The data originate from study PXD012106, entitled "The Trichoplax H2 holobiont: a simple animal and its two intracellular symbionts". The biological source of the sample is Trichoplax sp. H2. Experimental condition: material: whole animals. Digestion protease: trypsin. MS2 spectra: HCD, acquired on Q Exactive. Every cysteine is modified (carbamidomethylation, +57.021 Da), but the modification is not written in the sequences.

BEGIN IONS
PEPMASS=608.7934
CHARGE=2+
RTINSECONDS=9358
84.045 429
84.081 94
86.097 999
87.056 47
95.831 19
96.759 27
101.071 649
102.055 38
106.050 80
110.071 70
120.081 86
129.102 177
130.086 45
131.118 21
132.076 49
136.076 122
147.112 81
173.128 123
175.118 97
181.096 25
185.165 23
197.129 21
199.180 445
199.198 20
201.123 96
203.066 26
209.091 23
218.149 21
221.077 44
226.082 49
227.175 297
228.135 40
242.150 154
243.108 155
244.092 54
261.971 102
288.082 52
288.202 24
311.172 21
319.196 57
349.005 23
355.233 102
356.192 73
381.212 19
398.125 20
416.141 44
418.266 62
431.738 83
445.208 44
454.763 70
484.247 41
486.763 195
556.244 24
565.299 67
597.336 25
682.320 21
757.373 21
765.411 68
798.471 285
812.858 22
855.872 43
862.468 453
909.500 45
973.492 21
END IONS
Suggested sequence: NQLQLVQDGDS
Probability correct: 0.99
Alternatives: none
Elemental formula: C49H81N15O21; Calculated mass: 1215.5731 Da; Intensity explained: 41%; Backbone bonds with an ion: 6 of 10; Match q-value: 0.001; Protein match: Septin-type G domain-containing protein (TRIADDRAFT_21019, B3RMJ1); Location: 304-314; Stretches of unproven order: N1-Q2, V6-G9
Ion assignments: 106.050: y1, 221.077: y2, 243.108: b2, 356.192: b3, 484.247: b4, 597.336: b5, 203.066: y2-H2O, 226.082: b2-NH3, 87.056: a1, 288.082: internal DGD, 355.233: internal LQL, 416.141: internal QDGD, 84.045: immonium Q-NH3, 86.097: immonium L/I, 101.071: immonium Q